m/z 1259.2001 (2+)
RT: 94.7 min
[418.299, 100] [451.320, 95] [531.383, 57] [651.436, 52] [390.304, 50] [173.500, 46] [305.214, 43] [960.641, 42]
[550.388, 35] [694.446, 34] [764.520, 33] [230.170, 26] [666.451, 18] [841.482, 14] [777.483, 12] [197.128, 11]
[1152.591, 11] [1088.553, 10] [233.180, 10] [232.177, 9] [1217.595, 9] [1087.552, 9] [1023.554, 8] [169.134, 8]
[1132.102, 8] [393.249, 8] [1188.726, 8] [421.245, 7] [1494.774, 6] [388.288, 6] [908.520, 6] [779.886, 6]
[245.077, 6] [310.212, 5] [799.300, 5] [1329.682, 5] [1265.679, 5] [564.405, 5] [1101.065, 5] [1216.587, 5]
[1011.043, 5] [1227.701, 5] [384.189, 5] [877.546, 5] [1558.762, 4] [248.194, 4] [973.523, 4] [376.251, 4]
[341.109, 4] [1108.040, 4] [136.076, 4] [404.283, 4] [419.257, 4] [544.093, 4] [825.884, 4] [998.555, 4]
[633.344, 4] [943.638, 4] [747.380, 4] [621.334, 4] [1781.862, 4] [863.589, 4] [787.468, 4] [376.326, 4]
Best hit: [TMTpro]-ILYM[Oxidation]MDEINNPVLTVK[TMTpro]
Confidence in the match: 0.99
Mods: a TMTpro tag on the N-terminus, oxidation on M4 and a TMTpro tag on K16
Formula: C101[13C]14H191N21[15N]4O32S2
Theoretical neutral mass: 2516.3880 Da
Bond coverage: 13 of 15
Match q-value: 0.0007
Neutral mass: 2516.386 Da
Interpreted peaks:
[418.299, 100](b(1)) [451.320, 95](y(1)) [531.383, 57](b(2)) [651.436, 52](y(3)) [390.304, 50](a(1)) [173.500, 46](?) [305.214, 43](tag ion) [960.641, 42](y(6))
[550.388, 35](y(2)) [694.446, 34](b(3)) [764.520, 33](y(4)) [230.170, 26](?) [666.451, 18](a(3)) [841.482, 14](b(4)) [777.483, 12](b(4)-CH4SO) [197.128, 11](int(PV))
[1152.591, 11](b(7)-CH4SO) [1088.553, 10](b(6) isotope) [233.180, 10](?) [232.177, 9](?) [1217.595, 9](?) [1087.552, 9](b(6)) [1023.554, 8](b(6)-CH4SO) [169.134, 8](int(PV-CO))
[1132.102, 8](?) [393.249, 8](?) [1188.726, 8](y(8)) [421.245, 7](?) [1494.774, 6](?) [388.288, 6](?) [908.520, 6](b(5)-CH4SO) [779.886, 6](?)
[245.077, 6](int(DE)) [310.212, 5](int(PVL)) [799.300, 5](?) [1329.682, 5](b(8)) [1265.679, 5](b(8)-CH4SO) [564.405, 5](?) [1101.065, 5](?) [1216.587, 5](b(7))
[1011.043, 5](?) [1227.701, 5](?) [384.189, 5](?) [877.546, 5](?) [1558.762, 4](?) [248.194, 4](?) [973.523, 4](?) [376.251, 4](?)
[341.109, 4](?) [1108.040, 4](?) [136.076, 4](imm. Y) [404.283, 4](?) [419.257, 4](?) [544.093, 4](?) [825.884, 4](?) [998.555, 4](?)
[633.344, 4](?) [943.638, 4](?) [747.380, 4](?) [621.334, 4](?) [1781.862, 4](?) [863.589, 4](y(5)) [787.468, 4](?) [376.326, 4](?)

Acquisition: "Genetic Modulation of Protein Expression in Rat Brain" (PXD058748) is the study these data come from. Taxon: Rattus norvegicus. Enzymatic digestion was performed using trypsin. Instrument: Orbitrap Fusion; fragmentation: HCD.